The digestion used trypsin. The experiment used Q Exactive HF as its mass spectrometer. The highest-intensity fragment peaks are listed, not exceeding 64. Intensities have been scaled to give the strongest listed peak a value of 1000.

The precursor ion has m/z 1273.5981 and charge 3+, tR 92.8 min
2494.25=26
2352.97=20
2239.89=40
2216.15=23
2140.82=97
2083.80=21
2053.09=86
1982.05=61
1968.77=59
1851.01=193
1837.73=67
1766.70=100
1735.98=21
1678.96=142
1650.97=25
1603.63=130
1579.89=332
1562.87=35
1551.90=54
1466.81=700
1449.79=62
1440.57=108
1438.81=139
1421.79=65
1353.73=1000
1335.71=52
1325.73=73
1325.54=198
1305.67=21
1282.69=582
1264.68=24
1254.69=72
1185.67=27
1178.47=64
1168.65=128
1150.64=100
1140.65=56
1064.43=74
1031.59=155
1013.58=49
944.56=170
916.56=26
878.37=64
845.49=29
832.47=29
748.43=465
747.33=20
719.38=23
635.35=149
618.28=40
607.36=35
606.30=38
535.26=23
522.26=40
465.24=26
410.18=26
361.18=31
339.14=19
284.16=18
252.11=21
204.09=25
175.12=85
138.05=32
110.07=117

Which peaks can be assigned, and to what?
| m/z | ion |
|---|---|
| 175.12 | y_1 +R |
| 361.18 | y_3 +AD |
| 618.28 | y_5 +QE |
| 747.33 | y_6 +E |
| 878.37 | y_7 +M |
| 1064.43 | y_9 +GE |
| 1178.47 | y_10 +N |
| 1325.54 | y_11 +F |
| 1440.57 | y_12 +D |
| 1603.63 | y_13 +Y |
| 1766.70 | y_14 +Y |
| 1837.73 | y_15 +A |
| 1968.77 | y_16 +M |
| 2083.80 | y_17 +D |
| 2140.82 | y_18 +G |
| 2239.89 | y_19 +V |
| 2352.97 | y_20 +L |
| 465.24 | b_1 +[TMTpro]-C[Carbamidomethyl] |
| 522.26 | b_2 +G |
| 635.35 | b_3 +L |
| 748.43 | b_4 +L |
| 845.49 | b_5 +P |
| 944.56 | b_6 +V |
| 1031.59 | b_7 +S |
| 1168.65 | b_8 +H |
| 1282.69 | b_9 +N |
| 1353.73 | b_10 +A |
| 1466.81 | b_11 +L |
| 1579.89 | b_12 +L |
| 1678.96 | b_13 +V |
| 1735.98 | b_14 +G |
| 1851.01 | b_15 +D |
| 1982.05 | b_16 +M |
| 2053.09 | b_17 +A |
| 2216.15 | b_18 +Y |
| 2494.25 | b_20 +YD |
| 1013.58 | b_7-H2O |
| 1150.64 | b_8-H2O |
| 1264.68 | b_9-H2O |
| 1335.71 | b_10-H2O |
| 1449.79 | b_11-NH3 |
| 1562.87 | b_12-NH3 |
| 607.36 | a_3 |
| 916.56 | a_6 |
| 1140.65 | a_8 |
| 1254.69 | a_9 |
| 1325.73 | a_10 |
| 1438.81 | a_11 |
| 1551.90 | a_12 |
| 1650.97 | a_13 |
| 252.11 | HN internal |
| 284.16 | PVS internal |
| 339.14 | SHN internal |
| 410.18 | SHNA internal |
| 535.26 | PVSHN internal |
| 606.30 | PVSHNA internal |
| 110.07 | immonium H |

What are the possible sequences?
1. [TMTpro]-C[Carbamidomethyl]GLLPVSHNALLVGDMAYYDFNGEMEQEADR (99%)